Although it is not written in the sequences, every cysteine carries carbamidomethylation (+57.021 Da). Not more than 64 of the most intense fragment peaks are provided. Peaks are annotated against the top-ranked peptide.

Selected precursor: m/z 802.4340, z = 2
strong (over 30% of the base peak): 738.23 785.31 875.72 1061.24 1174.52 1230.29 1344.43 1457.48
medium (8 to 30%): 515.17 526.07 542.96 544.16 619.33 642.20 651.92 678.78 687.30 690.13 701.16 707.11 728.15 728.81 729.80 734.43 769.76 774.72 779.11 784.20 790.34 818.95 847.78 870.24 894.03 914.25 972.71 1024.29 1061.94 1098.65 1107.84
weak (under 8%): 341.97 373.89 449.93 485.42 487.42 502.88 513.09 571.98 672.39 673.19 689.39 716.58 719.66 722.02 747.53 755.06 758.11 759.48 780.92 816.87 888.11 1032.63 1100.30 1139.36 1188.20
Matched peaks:
mz,ion
373.89,y3
728.15,y7
785.31,y8
914.25,y9
1061.24,y10
1174.52,y11
651.92,y12++
701.16,y13++
542.96,b5
690.13,b6
818.95,b7
1230.29,b12
1344.43,b13
1457.48,b14
673.19,b6-NH3
1100.30,b11-NH3
515.17,a5
526.07,b5-NH3 or y5-H2O
Sequence: AMVQIFEGPSGINIK
Est. probability: 0.99
Molecular formula: C72H118N18O21S
Calculated monoisotopic mass: 1602.8440 Da
Mass error: +5.9 ppm
Matched intensity: 52%
Organism: Trichococcus patagoniensis
Precursor neutral mass: 1602.853 Da

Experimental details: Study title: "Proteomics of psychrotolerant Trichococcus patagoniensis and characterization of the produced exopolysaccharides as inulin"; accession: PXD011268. The analysed material came from Trichococcus patagoniensis. Sample conditions: strain: DSM 18806T; material: cells; treatment: growth at 30 °C; extract: French press lysate, in-gel tryptic digest; fraction: gel slice b. Protease used: trypsin. Fragment spectra were generated by CID and measured on LTQ Orbitrap. The fragment scans are low resolution (about ±0.5 m/z).